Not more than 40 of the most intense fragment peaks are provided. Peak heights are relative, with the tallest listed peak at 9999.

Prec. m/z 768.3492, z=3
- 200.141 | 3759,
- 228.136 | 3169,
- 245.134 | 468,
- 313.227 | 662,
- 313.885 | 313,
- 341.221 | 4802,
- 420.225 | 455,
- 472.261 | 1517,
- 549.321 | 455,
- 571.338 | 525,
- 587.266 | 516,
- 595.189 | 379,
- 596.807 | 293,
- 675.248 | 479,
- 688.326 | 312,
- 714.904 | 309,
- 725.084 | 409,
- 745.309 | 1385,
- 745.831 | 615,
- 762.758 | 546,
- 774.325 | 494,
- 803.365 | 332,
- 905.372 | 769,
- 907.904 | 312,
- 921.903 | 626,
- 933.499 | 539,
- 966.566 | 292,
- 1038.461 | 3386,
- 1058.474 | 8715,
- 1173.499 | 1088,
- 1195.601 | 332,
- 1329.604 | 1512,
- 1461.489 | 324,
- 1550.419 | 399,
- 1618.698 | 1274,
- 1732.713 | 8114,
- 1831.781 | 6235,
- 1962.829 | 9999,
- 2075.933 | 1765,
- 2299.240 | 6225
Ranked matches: none found

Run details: Sample details: organism: Paradiplonema papillatum; strain: ATCC 50162; material: cells; medium: ocean salt medium with 1% horse serum and 0.04% yeast extract; time: late exponential phase. The protein sample was treated with trypsin for digestion. Acquisition instrument: LTQ Orbitrap Elite. The software merged each recognised isotope cluster into one peak at charge 1.